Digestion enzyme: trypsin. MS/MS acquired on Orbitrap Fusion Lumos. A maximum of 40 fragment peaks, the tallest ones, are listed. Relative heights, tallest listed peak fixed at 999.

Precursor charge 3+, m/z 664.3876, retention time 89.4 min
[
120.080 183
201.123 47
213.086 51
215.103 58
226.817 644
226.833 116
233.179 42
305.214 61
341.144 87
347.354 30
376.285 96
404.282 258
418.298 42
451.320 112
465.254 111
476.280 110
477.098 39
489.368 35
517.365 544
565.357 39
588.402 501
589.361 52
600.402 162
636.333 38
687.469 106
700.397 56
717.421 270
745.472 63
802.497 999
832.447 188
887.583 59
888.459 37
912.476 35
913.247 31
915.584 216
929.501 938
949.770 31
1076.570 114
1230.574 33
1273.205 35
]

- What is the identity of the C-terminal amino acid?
  Arginine (R)

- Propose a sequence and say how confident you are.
  1. [+304.2071]-VLAVDLFPDQLTVTR | 99%

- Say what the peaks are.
  y4 at 476.280, y5 at 589.361, y6 at 717.421, y7 at 832.447, y8 at 929.501, y8++ at 465.254, y9 at 1076.570, b1 at 404.282, b2 at 517.365, b3 at 588.402, b4 at 687.469, b5 at 802.497, b6 at 915.584, y6-NH3 at 700.397, y8-NH3 at 912.476, a1 at 376.285, a2 at 489.368, a6 at 887.583, internal TV at 201.123, internal PD at 213.086, internal VD at 215.103, internal PDQ at 341.144, immonium F at 120.080, tag ion at 305.214